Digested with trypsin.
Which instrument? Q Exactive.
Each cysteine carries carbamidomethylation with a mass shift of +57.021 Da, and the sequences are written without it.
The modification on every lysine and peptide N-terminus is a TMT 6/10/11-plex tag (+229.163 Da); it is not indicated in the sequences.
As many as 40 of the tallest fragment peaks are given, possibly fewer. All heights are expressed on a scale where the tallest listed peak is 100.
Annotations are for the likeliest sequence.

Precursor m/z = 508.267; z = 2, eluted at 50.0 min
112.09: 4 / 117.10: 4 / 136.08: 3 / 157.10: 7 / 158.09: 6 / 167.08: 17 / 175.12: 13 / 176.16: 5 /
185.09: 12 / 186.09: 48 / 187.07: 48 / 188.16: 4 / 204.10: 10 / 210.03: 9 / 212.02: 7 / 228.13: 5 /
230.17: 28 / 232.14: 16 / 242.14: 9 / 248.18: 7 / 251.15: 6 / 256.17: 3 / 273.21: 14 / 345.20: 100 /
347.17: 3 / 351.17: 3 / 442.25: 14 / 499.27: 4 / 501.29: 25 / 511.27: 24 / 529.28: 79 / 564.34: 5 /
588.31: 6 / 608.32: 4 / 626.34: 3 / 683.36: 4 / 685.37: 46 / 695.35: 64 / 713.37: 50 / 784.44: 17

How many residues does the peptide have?
A total of 8 residues.

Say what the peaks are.
345.20 -> b1+; 529.28 -> b3+; 695.35 -> b5-H2O+; 713.37 -> b5+; 186.09 -> y2-H2O+; 187.07 -> y2-NH3+; 685.37 -> a5+; 230.17 -> tag ion; 501.29 -> a3+; 511.27 -> b3-H2O+; 167.08 -> int(PS-H2O); 442.25 -> b2+; 185.09 -> int(PS); 204.10 -> y2+; 157.10 -> int(PS-CO); 228.13 -> int(VQ); 608.32 -> b4-H2O+; 626.34 -> b4+

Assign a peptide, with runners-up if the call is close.
DPSPSVQG (prob. 99%)

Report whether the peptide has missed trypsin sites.
No missed cleavages.

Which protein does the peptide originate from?
Clustered mitochondria protein homolog (CLUH, O75153), residues 1302 to 1309.

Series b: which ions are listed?
b1, b2, b3, b4 and b5.

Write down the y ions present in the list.
y2.